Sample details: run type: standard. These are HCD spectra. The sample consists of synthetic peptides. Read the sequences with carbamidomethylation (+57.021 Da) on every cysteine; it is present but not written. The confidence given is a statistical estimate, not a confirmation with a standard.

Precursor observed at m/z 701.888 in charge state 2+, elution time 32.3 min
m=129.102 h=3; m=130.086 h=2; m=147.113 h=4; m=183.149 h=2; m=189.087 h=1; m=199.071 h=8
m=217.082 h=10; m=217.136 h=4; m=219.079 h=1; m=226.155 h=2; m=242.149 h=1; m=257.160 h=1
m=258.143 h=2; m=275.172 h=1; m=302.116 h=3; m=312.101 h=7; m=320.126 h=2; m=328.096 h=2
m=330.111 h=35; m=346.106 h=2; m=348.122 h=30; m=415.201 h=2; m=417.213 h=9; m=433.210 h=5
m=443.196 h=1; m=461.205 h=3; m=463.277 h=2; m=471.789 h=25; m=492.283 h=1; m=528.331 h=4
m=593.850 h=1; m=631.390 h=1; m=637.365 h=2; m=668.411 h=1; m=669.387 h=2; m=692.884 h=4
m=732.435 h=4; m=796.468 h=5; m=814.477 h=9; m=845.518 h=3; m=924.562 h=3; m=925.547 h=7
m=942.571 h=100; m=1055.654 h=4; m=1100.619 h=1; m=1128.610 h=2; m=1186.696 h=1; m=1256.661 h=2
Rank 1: ESMIPITRSLQK (firm, 99%)
Mods: none
Intensity explained: 85%
Bonds covered: 9 of 11
Order not shown by the fragments: R8-L10
Identified fragments:
* 129.102 = y1-H2O
* 130.086 = y1-NH3
* 147.113 = y1
* 189.087 = a2
* 199.071 = b2-H2O
* 217.082 = b2
* 219.079 = internal SM
* 242.149 = internal LQ
* 257.160 = y2-H2O
* 258.143 = y2-NH3
* 275.172 = y2
* 320.126 = a3
* 330.111 = b3-H2O
* 348.122 = b3
* 433.210 = a4
* 443.196 = b4-H2O
* 461.205 = b4
* 463.277 = y8-NH3(2+)
* 471.789 = y8(2+)
* 528.331 = y9(2+)
* 593.850 = y10(2+)
* 631.390 = y5
* 637.365 = y11(2+)
* 668.411 = internal PITRSL
* 692.884 = parent-H2O(2+)
* 732.435 = y6
* 845.518 = y7
* 924.562 = y8-H2O
* 925.547 = y8-NH3
* 942.571 = y8
* 1055.654 = y9
* 1100.619 = a10
* 1128.610 = b10
* 1186.696 = y10
* 1256.661 = b11